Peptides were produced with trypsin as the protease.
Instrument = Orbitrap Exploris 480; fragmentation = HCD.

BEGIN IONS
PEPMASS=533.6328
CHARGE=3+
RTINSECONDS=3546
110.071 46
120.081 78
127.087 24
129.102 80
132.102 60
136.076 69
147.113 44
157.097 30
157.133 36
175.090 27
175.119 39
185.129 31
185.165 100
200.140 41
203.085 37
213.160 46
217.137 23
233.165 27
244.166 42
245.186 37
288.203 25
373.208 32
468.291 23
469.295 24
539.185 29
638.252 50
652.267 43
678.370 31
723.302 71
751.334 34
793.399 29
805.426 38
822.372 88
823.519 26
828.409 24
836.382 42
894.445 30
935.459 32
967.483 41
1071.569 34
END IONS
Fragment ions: 147.113 = y1; 244.166 = y2; 1071.569 = y10; 213.160 = b2; 678.370 = b13²⁺; 129.102 = y1-H2O; 185.165 = a2
Possible sequences:
1. VLAMIDGEAVDKLPK, probability 90%
Modified residues: none | Elemental formula: C71H123N17O22S | Explained intensity: 23% | Bond coverage: 4 of 14 | Neutral mass: 1597.877 Da | Order not shown by the fragments: V1-L2, A3-I5, D6-L13